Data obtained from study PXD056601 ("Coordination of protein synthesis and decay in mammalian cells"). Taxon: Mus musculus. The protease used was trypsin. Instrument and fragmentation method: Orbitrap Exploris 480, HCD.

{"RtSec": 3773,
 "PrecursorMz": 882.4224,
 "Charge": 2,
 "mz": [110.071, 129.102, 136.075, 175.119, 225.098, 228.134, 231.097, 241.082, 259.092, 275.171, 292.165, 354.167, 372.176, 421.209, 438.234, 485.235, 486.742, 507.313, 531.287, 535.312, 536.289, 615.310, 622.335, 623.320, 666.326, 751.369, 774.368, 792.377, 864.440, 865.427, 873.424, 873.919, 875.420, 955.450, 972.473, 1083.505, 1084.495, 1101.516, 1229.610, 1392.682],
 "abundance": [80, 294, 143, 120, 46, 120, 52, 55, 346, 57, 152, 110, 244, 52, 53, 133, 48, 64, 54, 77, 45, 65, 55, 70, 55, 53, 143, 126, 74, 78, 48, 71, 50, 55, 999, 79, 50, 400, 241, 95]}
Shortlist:
1. EELYKEPTNEELNR 99%
Molecular formula: C75H118N20O29
Theoretical neutral mass: 1762.8374 Da
Intensity explained: 76%
Cleavages seen: 9 of 13
Protein match: Nucleolar protein 6 (Nol6, Q8R5K4)
Organism: Mus musculus
Measured neutral mass: 1762.830 Da
Fragment annotation: 136.075 is Y immonium, 175.119 is y1, 228.134 is int(LN), 231.097 is a2, 241.082 is b2-H2O, 259.092 is b2, 292.165 is int(YK), 354.167 is b3-H2O, 372.176 is b3, 421.209 is int(YKE), 486.742 is y8++, 531.287 is y4, 615.310 is y10++, 774.368 is y6, 792.377 is b6, 873.424 is precursor-H2O++, 873.919 is precursor-NH3++, 875.420 is y7, 955.450 is y8-NH3, 972.473 is y8, 1083.505 is y9-H2O, 1084.495 is y9-NH3, 1101.516 is y9, 1229.610 is y10, 1392.682 is y11